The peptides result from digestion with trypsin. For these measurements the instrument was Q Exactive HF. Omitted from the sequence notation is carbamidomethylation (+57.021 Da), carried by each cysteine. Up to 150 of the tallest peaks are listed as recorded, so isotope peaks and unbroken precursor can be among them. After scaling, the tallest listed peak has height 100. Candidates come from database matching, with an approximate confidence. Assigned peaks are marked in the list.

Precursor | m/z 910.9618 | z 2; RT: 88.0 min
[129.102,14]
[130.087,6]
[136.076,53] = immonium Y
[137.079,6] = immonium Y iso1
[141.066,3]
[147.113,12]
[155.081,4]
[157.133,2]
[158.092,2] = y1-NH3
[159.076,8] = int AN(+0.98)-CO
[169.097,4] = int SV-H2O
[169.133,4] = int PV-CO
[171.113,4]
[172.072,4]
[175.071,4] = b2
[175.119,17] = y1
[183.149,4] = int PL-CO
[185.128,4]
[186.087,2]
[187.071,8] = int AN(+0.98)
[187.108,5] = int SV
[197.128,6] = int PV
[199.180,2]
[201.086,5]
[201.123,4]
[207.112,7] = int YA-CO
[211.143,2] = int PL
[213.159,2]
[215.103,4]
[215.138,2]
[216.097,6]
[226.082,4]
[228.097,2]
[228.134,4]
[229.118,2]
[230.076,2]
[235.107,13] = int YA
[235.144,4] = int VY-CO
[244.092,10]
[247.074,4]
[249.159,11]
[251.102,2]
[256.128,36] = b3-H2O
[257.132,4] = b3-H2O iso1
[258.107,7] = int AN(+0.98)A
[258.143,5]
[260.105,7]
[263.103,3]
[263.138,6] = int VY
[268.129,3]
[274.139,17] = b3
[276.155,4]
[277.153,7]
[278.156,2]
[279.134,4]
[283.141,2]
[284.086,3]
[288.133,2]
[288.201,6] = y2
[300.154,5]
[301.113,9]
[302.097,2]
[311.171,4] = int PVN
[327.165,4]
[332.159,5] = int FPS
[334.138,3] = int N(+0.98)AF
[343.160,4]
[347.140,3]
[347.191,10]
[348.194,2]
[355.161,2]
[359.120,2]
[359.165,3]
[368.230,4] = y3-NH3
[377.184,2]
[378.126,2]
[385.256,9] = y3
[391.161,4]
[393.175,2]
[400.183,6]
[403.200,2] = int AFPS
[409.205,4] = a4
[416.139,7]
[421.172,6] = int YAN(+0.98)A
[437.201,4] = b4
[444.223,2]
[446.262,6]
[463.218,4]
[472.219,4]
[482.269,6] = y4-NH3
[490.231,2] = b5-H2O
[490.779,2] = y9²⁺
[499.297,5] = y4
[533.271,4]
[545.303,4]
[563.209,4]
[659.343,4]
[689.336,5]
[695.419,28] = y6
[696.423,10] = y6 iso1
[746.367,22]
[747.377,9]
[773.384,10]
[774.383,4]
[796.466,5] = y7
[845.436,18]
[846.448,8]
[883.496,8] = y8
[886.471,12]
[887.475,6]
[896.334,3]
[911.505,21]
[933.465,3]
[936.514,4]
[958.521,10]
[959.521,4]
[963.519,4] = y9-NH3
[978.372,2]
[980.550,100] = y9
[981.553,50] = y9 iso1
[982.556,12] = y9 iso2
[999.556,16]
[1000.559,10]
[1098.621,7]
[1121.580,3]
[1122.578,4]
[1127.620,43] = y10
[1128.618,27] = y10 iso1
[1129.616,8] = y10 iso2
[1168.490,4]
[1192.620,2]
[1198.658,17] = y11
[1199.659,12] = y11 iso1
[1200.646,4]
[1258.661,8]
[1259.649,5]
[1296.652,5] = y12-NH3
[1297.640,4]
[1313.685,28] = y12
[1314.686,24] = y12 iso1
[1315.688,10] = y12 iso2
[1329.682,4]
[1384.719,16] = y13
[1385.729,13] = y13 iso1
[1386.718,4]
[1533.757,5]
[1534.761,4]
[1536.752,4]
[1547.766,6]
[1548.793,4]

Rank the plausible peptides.
SSVYAN(+0.98)AFPSTPVNPLR
Certainty: 99%

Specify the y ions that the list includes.
y1, y2, y3, y4, y6, y7, y8, y9, y10, y11, y12 and y13.